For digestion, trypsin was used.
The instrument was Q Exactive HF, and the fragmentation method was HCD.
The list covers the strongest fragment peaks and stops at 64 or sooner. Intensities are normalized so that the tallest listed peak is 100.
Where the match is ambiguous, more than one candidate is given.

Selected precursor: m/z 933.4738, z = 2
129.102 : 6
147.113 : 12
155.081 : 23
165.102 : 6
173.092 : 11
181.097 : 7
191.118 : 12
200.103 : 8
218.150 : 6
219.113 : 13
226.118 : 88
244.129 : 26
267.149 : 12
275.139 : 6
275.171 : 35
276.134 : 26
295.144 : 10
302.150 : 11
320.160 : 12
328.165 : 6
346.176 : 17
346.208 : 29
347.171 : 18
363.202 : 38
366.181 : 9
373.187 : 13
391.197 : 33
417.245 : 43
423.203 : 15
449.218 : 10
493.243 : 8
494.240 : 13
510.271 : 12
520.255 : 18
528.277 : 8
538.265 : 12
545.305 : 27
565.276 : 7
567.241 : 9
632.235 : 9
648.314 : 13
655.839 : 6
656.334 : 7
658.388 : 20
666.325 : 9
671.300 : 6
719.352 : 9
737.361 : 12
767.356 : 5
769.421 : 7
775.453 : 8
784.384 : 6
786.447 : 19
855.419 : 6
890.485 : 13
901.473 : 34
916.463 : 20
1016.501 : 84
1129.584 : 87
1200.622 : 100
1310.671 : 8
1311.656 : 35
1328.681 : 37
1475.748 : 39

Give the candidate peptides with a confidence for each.
- ATAFFQALDDQLQAAGAK 0.99

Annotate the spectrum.
129.102 y1-18, 147.113 y1, 155.081 b2-18, 173.092 b2, 191.118 AF-28 internal, 200.103 QA internal, 218.150 y2, 219.113 AF internal, 226.118 b3-18, 244.129 b3, 267.149 FF-28 internal, 275.171 y3, 276.134 FQ internal, 295.144 FF internal, 302.150 TAF-18 internal, 320.160 TAF internal, 346.208 y4, 347.171 FQA internal, 363.202 a4, 366.181 AFF internal, 373.187 b4-18, 391.197 b4, 417.245 y5, 423.203 FFQ internal, 494.240 AFFQ internal, 510.271 a5, 520.255 b5-18, 528.277 y6-17, 538.265 b5, 545.305 y6, 648.314 b6-18, 655.839 y13-18^2+, 656.334 y13-17^2+, 658.388 y7, 666.325 b6, 719.352 b7-18, 737.361 b7, 769.421 y8-17, 786.447 y8, 901.473 y9, 1016.501 y10, 1129.584 y11, 1200.622 y12, 1310.671 y13-18, 1311.656 y13-17, 1328.681 y13, 1475.748 y14

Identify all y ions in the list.
y1, y2, y3, y4, y5, y6, y7, y8, y9, y10, y11, y12, y13 and y14.

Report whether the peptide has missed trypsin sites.
None.